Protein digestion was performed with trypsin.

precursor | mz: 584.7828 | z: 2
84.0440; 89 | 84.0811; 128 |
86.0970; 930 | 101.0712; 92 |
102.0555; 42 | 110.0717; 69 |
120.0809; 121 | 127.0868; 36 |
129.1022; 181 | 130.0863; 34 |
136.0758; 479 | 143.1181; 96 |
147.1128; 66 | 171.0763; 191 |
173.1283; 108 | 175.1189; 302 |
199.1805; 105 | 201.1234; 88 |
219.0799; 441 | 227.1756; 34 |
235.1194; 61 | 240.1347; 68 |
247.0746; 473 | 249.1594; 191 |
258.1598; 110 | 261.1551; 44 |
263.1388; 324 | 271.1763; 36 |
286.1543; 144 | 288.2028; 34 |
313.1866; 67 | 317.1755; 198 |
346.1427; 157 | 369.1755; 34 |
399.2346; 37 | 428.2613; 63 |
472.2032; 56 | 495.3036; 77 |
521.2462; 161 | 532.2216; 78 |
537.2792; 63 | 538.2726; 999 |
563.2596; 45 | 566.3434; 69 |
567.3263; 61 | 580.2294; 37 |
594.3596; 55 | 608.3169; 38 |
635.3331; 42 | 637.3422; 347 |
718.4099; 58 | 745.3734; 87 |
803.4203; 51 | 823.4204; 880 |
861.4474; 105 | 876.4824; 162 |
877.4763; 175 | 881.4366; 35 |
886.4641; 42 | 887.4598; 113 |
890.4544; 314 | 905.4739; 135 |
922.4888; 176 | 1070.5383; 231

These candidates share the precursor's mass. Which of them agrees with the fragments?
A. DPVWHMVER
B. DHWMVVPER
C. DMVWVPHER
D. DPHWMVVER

C

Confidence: 99%
Explained peaks: 175.1189 [y1 +R] | 538.2726 [y4 +PHE] | 637.3422 [y5 +V] | 823.4204 [y6 +W] | 922.4888 [y7 +V] | 247.0746 [b2 +DM] | 346.1427 [b3 +V] | 532.2216 [b4 +W] | 286.1543 [y2-H2O] | 521.2462 [y4-NH3] | 219.0799 [a2] | 235.1194 [int. PH] | 84.0440 [imm. E-H2O] | 102.0555 [imm. E] | 110.0717 [imm. H]
Likely also present: LISIQKPIDHASAFGR [z=3] - 227.1756 [b2] | 537.2792 [y5] | 608.3169 [y6] | 745.3734 [y7] | 1070.5383 [y10]